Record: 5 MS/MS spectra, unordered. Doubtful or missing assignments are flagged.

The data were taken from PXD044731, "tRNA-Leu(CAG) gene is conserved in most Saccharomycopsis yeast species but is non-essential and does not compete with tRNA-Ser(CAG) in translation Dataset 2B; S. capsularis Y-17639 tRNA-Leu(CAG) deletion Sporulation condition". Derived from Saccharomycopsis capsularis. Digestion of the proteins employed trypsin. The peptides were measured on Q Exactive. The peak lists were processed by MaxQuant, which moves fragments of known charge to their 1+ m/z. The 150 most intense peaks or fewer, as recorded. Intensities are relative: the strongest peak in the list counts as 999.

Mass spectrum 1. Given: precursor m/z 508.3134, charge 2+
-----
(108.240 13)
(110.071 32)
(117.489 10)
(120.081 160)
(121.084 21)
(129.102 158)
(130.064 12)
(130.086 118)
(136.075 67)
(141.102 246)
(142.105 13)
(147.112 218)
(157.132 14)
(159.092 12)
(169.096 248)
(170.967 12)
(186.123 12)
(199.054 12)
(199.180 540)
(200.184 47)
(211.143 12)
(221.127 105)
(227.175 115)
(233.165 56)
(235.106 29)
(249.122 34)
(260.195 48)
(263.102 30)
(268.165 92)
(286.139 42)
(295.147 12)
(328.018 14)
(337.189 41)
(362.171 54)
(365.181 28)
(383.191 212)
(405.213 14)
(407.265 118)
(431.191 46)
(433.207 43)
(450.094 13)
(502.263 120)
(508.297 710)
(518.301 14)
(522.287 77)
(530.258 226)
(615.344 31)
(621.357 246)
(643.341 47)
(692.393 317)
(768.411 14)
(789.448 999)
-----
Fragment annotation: 147.112 [y1] | 260.195 [y2] | 407.265 [y3] | 522.287 [y4] | 621.357 [y5] | 692.393 [y6] | 789.448 [y7] | 227.175 [b2] | 129.102 [y1-18] | 130.086 [y1-17] | 199.180 [a2] | 141.102 [PA-28 internal] | 169.096 [PA internal] | 211.143 [LP internal] | 235.106 [DF-28 internal] | 263.102 [DF internal] | 268.165 [PAV internal] | 286.139 [AVD internal] | 362.171 [VDF internal] | 383.191 [PAVD internal] | 433.207 [AVDF internal] | 530.258 [PAVDF internal] | 643.341 [PAVDFI internal] | 120.081 [imm(F)] | 121.084 [imm(F) iso1] | 142.105 [PA-28 internal iso1] | 200.184 [a2 iso1]
Suggested sequence: LLPAVDFIK (0.98)
PTMs: none; Mass error: +0.9 ppm; Cleavages seen: 7 of 8

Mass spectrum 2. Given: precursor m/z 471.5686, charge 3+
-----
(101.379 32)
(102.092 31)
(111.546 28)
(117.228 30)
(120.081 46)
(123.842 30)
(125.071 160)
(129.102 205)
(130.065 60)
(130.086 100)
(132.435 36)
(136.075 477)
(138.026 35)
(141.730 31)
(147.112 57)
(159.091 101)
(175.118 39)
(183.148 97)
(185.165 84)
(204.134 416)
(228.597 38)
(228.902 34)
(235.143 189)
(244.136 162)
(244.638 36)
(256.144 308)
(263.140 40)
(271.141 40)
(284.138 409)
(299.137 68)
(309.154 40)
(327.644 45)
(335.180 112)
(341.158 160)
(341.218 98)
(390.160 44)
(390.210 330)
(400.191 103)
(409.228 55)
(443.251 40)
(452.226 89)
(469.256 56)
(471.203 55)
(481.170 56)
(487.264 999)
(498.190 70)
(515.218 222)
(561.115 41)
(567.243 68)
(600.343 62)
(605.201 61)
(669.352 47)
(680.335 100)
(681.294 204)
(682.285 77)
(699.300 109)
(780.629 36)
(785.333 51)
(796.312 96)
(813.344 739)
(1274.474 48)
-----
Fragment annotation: none made
Suggested sequence: no peptide assigned

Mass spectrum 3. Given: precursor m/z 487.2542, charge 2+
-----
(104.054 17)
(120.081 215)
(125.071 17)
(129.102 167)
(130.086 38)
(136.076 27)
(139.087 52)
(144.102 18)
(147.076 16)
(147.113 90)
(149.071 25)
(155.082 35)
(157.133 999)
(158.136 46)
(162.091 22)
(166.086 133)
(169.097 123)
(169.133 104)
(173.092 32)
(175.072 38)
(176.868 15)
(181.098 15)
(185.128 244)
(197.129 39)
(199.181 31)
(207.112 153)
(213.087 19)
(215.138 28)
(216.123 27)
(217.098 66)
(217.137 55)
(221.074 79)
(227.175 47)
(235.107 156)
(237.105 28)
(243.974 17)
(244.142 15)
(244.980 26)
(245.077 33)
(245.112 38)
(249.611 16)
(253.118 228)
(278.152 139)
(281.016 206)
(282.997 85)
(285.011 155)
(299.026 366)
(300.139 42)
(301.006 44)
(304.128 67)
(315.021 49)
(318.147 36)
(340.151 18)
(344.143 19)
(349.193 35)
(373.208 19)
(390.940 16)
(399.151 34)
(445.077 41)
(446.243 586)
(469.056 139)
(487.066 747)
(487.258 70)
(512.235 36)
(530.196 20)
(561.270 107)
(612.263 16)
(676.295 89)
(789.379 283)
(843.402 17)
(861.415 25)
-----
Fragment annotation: 147.113 [y1] | 278.152 [y2] | 349.193 [y3] | 446.243 [y4] | 561.270 [y5] | 676.295 [y6] | 789.379 [y7] | 185.128 [b2] | 129.102 [y1-18] | 130.086 [y1-17] | 157.133 [a2] | 169.097 [PA internal] | 199.181 [IL-28 internal] | 213.087 [DP internal] | 227.175 [IL internal] | 300.139 [PAM internal] | 344.143 [LDD internal] | 399.151 [DDPA internal] | 104.054 [imm(M)] | 158.136 [a2 iso1]
Suggested sequence: AILDDPAMK (0.98)
PTMs: none; Mass error: -1.2 ppm; Cleavages seen: 7 of 8

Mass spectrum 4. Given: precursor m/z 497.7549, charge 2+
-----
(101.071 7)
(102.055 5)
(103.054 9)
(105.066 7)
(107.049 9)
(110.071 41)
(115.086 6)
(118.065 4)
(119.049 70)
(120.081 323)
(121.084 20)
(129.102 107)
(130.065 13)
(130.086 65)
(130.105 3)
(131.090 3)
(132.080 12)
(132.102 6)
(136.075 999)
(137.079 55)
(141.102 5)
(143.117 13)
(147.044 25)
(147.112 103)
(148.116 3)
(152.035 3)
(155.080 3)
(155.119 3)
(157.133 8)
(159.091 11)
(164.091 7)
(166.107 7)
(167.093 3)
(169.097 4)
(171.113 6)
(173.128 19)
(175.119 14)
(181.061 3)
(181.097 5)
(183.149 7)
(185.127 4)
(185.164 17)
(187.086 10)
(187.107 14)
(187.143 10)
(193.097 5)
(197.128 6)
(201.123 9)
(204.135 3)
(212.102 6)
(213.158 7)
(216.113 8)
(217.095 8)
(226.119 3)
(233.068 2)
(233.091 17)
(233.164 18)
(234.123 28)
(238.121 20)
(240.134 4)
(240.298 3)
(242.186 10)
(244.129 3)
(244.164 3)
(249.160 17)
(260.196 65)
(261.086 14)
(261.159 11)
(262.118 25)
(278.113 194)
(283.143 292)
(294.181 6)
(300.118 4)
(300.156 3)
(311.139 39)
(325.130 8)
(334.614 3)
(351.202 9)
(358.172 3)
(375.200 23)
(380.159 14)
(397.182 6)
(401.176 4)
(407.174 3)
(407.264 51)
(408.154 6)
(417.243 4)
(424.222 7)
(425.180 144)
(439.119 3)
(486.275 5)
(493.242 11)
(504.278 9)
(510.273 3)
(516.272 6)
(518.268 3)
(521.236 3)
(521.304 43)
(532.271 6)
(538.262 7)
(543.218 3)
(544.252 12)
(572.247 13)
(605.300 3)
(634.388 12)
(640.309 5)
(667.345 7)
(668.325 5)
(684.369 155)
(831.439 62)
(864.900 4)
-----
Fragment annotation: 147.112 [y1] | 260.196 [y2] | 407.264 [y3] | 521.304 [y4] | 261.159 [y4(2+)] | 684.369 [y5] | 831.439 [y6] | 311.139 [b2] | 129.102 [y1-18] | 130.086 [y1-17] | 242.186 [y2-18] | 504.278 [y4-17] | 667.345 [y5-17] | 283.143 [a2] | 234.123 [NF-28 internal] | 262.118 [NF internal] | 278.113 [YN internal] | 375.200 [NFL internal] | 425.180 [FYN internal] | 538.262 [YNFL internal] | 572.247 [FYNF internal] | 120.081 [imm(F)] | 136.075 [imm(Y)] | 121.084 [imm(F) iso1] | 130.105 [y1-18 iso1] | 131.090 [y1-17 iso1] | 137.079 [imm(Y) iso1] | 148.116 [y1 iso1]
Suggested sequence: YFYNFLK (0.95)
PTMs: none; Mass error: -0.8 ppm; Cleavages seen: 6 of 6

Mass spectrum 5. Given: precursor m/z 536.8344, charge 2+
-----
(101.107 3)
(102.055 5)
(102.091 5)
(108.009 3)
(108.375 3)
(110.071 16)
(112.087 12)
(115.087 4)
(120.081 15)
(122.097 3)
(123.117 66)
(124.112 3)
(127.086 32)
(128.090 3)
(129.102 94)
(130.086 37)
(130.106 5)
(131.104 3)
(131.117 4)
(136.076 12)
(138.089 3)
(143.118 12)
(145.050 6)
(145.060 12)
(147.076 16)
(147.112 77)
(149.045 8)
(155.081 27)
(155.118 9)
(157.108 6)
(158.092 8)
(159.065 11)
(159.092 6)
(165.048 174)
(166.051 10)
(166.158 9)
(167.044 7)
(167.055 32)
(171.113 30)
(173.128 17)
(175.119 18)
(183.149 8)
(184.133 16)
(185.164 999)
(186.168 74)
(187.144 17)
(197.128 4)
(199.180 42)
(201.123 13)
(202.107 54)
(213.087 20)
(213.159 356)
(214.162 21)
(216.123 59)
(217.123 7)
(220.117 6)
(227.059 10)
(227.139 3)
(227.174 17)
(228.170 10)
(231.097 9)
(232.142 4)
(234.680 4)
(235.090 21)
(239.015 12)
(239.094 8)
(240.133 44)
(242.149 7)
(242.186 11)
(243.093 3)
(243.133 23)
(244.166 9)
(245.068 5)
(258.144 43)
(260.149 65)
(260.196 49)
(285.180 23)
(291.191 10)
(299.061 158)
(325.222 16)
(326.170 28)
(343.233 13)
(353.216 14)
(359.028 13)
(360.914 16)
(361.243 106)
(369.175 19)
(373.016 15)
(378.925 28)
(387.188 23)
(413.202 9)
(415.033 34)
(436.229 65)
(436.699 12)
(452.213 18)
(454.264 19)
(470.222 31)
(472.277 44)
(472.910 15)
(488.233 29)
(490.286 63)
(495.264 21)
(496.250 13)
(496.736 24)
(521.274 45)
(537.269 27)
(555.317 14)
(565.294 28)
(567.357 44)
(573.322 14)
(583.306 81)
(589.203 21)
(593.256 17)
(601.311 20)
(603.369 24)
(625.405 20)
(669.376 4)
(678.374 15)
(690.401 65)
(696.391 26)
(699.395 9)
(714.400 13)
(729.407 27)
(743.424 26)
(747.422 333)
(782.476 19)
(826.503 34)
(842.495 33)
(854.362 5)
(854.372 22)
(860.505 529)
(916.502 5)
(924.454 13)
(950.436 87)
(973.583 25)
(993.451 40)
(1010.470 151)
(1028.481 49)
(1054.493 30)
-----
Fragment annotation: 147.112 [y1] | 260.196 [y2] | 361.243 [y3] | 490.286 [y4] | 603.369 [y5] | 690.401 [y6] | 747.422 [y7] | 860.505 [y8] | 973.583 [y9] | 213.159 [b2] | 129.102 [y1-18] | 130.086 [y1-17] | 242.186 [y2-18] | 343.233 [y3-18] | 472.277 [y4-18] | 729.407 [y7-18] | 842.495 [y8-18] | 185.164 [a2] | 143.118 [LG-28 internal] | 145.060 [GS internal] | 171.113 [LG internal] | 173.128 [SL-28 internal] | 199.180 [IL-28 internal] | 201.123 [SL internal] | 213.087 [ET-18 internal] | 227.174 [IL internal] | 231.097 [ET internal] | 240.133 [LGS-18 internal] | 243.133 [LE internal] | 258.144 [LGS internal] | 387.188 [GSLE internal] | 101.107 [imm(K)] | 102.055 [imm(E)] | 130.106 [y1-18 iso1] | 186.168 [a2 iso1] | 214.162 [b2 iso1]
Suggested sequence: VILGSLETLK (0.99)
PTMs: none; Mass error: +0.3 ppm; Cleavages seen: 9 of 9